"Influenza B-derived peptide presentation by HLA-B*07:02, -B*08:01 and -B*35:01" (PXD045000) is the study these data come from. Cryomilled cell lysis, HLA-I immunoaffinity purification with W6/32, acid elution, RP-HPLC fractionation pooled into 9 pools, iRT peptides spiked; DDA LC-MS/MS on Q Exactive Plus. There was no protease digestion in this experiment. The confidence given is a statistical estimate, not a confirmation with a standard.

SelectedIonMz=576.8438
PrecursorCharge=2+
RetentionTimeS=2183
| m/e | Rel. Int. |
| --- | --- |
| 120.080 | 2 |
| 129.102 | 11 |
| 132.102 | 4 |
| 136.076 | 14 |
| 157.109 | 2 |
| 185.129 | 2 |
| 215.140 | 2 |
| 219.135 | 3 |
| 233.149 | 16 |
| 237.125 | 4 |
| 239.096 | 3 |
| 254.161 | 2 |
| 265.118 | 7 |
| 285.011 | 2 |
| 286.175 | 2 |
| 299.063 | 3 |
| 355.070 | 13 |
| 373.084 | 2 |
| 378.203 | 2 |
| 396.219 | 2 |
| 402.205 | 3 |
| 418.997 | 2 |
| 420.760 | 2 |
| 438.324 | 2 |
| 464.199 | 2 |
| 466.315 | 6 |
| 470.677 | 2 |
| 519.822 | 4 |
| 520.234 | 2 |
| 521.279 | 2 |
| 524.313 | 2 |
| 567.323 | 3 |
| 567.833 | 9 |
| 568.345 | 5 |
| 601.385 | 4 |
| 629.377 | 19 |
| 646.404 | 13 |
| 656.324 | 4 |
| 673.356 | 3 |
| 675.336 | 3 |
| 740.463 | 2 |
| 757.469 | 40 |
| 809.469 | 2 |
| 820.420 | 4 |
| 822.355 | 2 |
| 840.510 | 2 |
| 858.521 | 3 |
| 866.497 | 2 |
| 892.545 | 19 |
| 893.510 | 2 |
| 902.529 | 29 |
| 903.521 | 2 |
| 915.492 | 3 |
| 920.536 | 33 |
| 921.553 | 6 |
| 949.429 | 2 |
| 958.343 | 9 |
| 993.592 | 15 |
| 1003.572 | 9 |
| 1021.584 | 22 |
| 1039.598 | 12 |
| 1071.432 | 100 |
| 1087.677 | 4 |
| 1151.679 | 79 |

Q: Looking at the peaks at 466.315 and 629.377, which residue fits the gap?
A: The spacing of 163.062 matches tyrosine (Y), whose residue mass is 163.063.

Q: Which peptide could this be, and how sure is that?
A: RPVLYKYTL (very high)

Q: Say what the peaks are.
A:
y1	132.102
immonium Y	136.076
y2-H2O	215.140
y2	233.149
b2	254.161
y3-H2O	378.203
y3	396.219
b4	466.315
y4	524.313
precursor-H2O²⁺	567.833
a5	601.385
b5	629.377
b6	757.469
a7	892.545
b7-H2O	902.529
b7-NH3	903.521
b7	920.536
a8	993.592
b8-H2O	1003.572
b8	1021.584

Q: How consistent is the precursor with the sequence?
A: Calculated m/z: 576.8424; error: +2.4 ppm.